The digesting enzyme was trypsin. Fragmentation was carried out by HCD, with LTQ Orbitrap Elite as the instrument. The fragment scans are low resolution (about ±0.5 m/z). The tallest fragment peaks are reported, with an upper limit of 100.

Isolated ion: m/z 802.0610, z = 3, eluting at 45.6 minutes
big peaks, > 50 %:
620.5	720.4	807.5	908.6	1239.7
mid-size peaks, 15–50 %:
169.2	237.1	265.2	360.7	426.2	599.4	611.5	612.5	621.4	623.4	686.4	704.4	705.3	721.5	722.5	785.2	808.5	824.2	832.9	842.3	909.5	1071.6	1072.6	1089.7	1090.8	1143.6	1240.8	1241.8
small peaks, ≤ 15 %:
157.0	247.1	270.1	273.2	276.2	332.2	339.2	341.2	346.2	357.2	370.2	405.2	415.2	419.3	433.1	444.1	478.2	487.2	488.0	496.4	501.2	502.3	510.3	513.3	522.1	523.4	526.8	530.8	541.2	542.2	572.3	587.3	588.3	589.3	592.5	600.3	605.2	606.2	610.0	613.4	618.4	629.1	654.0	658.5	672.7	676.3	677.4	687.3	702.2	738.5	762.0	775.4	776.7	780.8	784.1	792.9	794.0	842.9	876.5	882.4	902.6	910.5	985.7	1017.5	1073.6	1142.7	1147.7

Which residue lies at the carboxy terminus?
Arginine, written R.

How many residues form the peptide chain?
23 residues in total.

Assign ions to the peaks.
276.2 y2 +TR
510.3 y4 +SF
720.4 y6 +PL
807.5 y7 +S
908.6 y8 +T
1071.6 y9 +Y
1142.7 y10 +A
1239.7 y11 +P
620.5 y11++
842.3 y16++
265.2 b2 +YT
842.9 b17++
247.1 b2-H2O
346.2 b3-H2O
704.4 b7-H2O
623.4 y5 or b6
705.3 b7-H2O M+1
721.5 y6 M+1
808.5 y7 M+1
909.5 y8 M+1
1072.6 y9 M+1
1240.8 y11 M+1

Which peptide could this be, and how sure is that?
YTVDGSVPTASSPAYTSPLSFTR (confidence 99%)

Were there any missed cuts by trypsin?
Missed sites: 0.

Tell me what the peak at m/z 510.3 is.
The m/z 510.3 peak is y4, meaning the last 4 residues (SFTR), charge 1+.

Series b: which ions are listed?
b2 and b17.

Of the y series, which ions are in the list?
y2, y4, y6, y7, y8, y9, y10, y11 and y16.